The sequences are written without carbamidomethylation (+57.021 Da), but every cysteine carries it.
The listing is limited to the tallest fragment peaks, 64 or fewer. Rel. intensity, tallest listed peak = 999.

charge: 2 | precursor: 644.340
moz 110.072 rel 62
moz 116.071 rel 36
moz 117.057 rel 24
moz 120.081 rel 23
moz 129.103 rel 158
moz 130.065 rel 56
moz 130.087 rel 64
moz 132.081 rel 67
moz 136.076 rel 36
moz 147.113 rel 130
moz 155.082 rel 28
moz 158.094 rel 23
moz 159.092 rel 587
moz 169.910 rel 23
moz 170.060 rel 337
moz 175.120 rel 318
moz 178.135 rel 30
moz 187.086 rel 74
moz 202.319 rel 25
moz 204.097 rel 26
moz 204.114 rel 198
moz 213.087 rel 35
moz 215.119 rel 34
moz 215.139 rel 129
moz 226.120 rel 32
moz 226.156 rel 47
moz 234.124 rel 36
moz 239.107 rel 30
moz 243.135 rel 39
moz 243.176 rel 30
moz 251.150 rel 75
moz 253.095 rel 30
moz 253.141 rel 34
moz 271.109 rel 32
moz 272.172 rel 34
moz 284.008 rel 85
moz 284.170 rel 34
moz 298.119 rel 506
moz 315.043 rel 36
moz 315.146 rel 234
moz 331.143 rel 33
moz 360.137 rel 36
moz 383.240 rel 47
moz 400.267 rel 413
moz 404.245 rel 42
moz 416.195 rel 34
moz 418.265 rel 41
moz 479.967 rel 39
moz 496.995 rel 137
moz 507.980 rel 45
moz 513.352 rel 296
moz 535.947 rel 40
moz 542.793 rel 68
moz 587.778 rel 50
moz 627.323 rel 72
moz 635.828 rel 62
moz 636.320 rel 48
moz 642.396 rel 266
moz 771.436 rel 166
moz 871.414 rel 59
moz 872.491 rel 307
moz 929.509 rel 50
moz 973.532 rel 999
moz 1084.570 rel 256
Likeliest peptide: WQTTEEIPKR
Posterior probability: 99%
Chemical formula: C57H90N16O18
Calculated mass: 1286.6619 Da
Explained intensity: 64%
Source protein: Large ribosomal subunit protein mL37 (MRPL37, Q9BZE1)
Residues: 164-173
Precursor neutral mass: 1286.665 Da
Stretches of unproven order: W1-Q2, P8-K9
Labelled peaks: y1-NH3 158.09, imm(W) 159.09, y1 175.12, int. EI-CO 215.14, int. PK 226.16, int. EI 243.14, b2-NH3 298.12, b2 315.15, y3-NH3 383.24, y3 400.27, b3 416.20, y4 513.35, y9-NH3^2 542.79, precursor-NH3^2 635.83, y5 642.40, y6 771.44, y7 872.49, y8 973.53, y9-NH3 1084.57

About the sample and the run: Organism(s): Homo sapiens. How were the ions fragmented? By HCD.